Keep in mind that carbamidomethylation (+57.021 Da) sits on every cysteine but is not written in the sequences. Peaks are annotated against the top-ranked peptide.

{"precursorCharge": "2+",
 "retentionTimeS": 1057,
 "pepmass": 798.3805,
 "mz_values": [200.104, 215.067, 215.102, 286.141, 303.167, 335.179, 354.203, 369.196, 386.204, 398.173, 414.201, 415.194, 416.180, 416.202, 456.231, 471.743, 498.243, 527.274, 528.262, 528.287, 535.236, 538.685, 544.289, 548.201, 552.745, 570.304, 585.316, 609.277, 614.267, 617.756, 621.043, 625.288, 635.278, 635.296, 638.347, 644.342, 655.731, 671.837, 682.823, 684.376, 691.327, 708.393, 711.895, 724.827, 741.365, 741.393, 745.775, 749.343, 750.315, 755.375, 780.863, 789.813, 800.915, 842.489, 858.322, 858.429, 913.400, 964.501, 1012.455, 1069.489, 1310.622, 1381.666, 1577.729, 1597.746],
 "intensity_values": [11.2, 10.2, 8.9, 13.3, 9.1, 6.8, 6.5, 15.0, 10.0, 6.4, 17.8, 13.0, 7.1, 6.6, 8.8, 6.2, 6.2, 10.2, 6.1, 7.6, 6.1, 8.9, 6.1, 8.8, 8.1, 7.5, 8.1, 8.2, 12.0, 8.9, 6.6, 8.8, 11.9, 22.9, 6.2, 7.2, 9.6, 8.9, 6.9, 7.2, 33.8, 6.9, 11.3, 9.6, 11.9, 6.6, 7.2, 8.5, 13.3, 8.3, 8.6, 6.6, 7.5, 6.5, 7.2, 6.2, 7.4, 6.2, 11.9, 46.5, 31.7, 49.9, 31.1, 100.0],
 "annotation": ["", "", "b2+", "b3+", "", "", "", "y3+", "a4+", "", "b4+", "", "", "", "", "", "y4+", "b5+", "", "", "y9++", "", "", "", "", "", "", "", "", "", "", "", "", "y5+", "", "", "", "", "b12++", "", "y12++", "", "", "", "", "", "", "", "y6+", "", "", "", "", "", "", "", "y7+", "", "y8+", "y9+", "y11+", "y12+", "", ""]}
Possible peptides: {"VDAQIGVYDHEHGR": 0.99}
Modifications: none | Calculated mass: 1594.7488 Da | Explained intensity: 38% | Backbone bonds with an ion: 11 of 13 | Source protein: 7,8-dihydroneopterin aldolase (CCNA_00421, A0A0H3C4M3) | Organism: Caulobacter vibrioides | Order taken from the database: V1-D2, G13-R14

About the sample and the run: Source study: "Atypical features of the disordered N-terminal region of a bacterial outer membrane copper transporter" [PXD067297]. The sample material stems from Caulobacter vibrioides NA1000. The sample: strain: NA1000; medium: PYE. The proteins underwent trypsin digestion. The mass spectrometer was timsTOF Pro.